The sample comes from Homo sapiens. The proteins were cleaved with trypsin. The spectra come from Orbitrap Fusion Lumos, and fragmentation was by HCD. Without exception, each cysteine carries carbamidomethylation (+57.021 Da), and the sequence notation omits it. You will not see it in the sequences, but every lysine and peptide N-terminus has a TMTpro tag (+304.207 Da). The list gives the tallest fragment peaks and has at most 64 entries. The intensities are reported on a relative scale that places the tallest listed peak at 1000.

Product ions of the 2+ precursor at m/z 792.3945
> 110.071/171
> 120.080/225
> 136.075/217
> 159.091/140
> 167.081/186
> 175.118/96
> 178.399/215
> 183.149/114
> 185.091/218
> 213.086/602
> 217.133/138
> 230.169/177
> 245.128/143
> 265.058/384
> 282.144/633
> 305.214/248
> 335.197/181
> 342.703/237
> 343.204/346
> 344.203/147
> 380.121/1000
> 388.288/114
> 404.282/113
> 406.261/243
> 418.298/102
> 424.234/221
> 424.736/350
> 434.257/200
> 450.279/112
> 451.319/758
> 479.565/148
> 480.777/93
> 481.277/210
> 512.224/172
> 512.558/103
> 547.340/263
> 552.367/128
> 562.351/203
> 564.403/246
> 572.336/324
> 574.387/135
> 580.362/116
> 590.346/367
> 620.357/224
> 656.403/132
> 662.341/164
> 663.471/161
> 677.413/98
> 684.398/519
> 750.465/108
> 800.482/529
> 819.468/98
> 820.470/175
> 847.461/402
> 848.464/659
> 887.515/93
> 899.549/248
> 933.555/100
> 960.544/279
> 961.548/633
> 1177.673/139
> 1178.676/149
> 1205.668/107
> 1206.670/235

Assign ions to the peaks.
380.121,y3
282.144,y3-H3PO4
684.398,b3
847.461,b4
265.058,y2-H2O
960.544,b5
547.340,b2
305.214,whole tag
406.261,a1
120.080,imm F
185.091,y2-H3PO4
136.075,imm Y
434.257,b1
110.071,imm H
656.403,a3
819.468,a4
480.777,b5^2+

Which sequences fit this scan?
#1 ELHYLPFPS(+79.97)P (very strong, 99%)

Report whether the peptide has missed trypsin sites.
Zero.